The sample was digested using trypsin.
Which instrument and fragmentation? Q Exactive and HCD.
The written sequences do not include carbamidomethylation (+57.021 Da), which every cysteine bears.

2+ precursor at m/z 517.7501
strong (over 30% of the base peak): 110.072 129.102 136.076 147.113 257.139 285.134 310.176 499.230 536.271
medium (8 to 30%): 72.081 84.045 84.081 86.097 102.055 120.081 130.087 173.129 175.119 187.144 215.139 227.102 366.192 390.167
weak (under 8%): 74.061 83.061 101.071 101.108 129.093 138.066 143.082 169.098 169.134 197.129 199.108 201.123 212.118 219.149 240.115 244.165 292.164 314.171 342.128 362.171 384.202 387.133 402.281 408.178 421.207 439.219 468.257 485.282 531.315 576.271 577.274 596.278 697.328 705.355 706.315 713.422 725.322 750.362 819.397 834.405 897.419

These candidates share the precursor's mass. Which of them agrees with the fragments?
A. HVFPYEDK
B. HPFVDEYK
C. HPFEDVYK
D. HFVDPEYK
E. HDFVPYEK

The answer is D, HFVDPEYK. Series b and y, matched ions: 3 for A, 6 for B, 4 for C, 10 for D and 6 for E.

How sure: 99%
Fragment matches: immonium H 110.072, b2 285.134, immonium Y 136.076, y1-H2O 129.102, y2 310.176, a2 257.139, y4 536.271, b4 499.230, y1 147.113, immonium K-NH3 84.081, int PE 227.102, y1-NH3 130.087, immonium E 102.055, immonium F 120.081, b3-H2O 366.192, immonium V 72.081, int PEY 390.167, immonium E-H2O 84.045, b3 384.202, int PE-CO 199.108, b6 725.322, y2-H2O 292.164, y3-H2O 421.207, int FVD 362.171, int DPE 342.128, y6 750.362, immonium K 101.108, y3 439.219, a6 697.328, b5 596.278